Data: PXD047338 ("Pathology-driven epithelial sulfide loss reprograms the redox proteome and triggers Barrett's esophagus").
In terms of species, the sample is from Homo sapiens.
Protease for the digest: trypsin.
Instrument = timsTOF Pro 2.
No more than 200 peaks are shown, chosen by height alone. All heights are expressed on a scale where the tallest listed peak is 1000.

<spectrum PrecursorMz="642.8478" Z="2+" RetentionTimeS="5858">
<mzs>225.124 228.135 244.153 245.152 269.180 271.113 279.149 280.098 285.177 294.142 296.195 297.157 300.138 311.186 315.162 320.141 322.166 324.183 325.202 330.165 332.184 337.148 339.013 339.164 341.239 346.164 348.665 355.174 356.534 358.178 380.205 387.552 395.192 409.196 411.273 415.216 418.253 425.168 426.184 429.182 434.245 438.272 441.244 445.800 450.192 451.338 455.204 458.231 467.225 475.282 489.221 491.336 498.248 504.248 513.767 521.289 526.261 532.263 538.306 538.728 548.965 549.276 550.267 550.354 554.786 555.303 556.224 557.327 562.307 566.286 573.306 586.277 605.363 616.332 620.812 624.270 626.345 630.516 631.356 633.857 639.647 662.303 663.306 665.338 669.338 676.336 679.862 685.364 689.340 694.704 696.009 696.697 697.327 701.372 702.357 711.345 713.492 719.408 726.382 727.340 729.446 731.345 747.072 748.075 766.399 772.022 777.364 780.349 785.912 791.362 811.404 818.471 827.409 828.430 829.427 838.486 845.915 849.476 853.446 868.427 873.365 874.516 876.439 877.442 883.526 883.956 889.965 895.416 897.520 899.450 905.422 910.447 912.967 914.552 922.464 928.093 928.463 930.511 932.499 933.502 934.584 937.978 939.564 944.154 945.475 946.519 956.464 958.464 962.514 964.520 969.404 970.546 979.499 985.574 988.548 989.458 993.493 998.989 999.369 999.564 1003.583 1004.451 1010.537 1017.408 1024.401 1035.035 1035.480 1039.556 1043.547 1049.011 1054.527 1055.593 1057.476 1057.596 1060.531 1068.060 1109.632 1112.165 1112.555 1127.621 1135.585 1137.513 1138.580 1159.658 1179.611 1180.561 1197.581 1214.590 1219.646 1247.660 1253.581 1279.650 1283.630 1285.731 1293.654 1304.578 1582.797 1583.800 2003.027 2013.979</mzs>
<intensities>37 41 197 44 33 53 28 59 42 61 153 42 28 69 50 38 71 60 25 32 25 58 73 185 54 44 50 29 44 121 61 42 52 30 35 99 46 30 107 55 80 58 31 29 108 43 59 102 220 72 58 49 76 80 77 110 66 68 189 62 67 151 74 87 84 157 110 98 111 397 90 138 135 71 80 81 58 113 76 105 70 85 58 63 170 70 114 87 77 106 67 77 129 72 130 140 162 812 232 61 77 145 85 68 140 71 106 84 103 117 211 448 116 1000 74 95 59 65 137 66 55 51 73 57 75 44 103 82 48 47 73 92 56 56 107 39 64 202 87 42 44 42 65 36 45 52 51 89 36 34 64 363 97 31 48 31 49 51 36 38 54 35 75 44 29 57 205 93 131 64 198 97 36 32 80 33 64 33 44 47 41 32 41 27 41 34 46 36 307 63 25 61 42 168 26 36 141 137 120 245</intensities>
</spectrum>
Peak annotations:
ion	m/z
y6	719.408
y7	818.471
b5	566.286
b4	467.225
b3	339.164
b5-NH3	549.276
y5	605.363
y9-NH3	1043.547
b7	827.409
b4-NH3	450.192
parent-H2O 2+	633.857
b8-H2O	910.447
b8	928.463
y8	946.519
b10	1138.580
b2	225.124
Suggested sequence: [Gln->pyro-Glu]-QLNQVNFTLPK, 99%
Modified residues: cyclisation to pyroglutamate on the N-terminus
Molecular formula: C59H93N15O17
Theoretical neutral mass: 1283.6874 Da
Error: -4.9 ppm
Matched intensity: 17%
Bonds covered: 8 of 10
From protein: Rab11 family-interacting protein 1 (RAB11FIP1, Q6WKZ4)
Protein's organism: Homo sapiens
Precursor neutral mass: 1283.681 Da